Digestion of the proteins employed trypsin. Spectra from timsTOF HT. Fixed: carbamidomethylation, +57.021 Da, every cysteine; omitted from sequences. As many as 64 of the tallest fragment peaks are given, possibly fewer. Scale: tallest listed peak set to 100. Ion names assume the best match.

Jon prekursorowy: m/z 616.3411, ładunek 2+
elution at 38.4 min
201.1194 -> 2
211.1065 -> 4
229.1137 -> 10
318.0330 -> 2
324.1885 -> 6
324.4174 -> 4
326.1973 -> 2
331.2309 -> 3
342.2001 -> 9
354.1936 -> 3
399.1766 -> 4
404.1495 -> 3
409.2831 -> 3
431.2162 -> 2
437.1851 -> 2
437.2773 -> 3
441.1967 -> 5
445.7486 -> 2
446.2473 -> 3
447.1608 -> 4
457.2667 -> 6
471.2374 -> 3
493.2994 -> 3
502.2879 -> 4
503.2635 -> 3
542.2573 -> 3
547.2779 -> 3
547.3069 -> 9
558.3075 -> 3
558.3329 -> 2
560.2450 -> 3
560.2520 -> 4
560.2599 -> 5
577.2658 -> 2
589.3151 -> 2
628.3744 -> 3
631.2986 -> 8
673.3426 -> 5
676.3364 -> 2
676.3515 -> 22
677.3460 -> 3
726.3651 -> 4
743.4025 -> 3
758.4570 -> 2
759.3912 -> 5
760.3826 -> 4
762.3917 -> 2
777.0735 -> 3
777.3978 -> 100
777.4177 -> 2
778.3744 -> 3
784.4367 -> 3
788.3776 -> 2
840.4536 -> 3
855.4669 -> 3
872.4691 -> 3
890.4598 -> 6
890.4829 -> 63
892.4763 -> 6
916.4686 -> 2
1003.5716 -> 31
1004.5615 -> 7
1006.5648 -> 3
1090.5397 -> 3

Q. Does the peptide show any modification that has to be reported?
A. No, none.

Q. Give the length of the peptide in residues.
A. A total of 11 residues.

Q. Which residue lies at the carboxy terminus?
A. The residue is lysine (K).

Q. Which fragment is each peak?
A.
- 777.3978: y(7)
- 890.4829: y(8)
- 1003.5716: y(9)
- 676.3515: y(6)
- 547.3069: y(5)
- 342.2001: b(3)
- 324.1885: b(3)-H2O
- 457.2667: int IITE
- 759.3912: y(7)-H2O
- 211.1065: b(2)-H2O
- 760.3826: y(7)-NH3
- 502.2879: y(9)^2
- 872.4691: y(8)-H2O
- 331.2309: y(3)
- 437.2773: b(4)-H2O
- 446.2473: y(8)^2+i
- 445.7486: y(8)^2
- 201.1194: a(2)

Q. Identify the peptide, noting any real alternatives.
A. EVIITETDLAK
Match probability: 99%

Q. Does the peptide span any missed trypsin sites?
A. Zero.

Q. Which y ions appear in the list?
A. y3, y5, y6, y7, y8 and y9.

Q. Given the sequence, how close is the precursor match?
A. The mass error is -2.5 ppm, as the calculated m/z is 616.3426.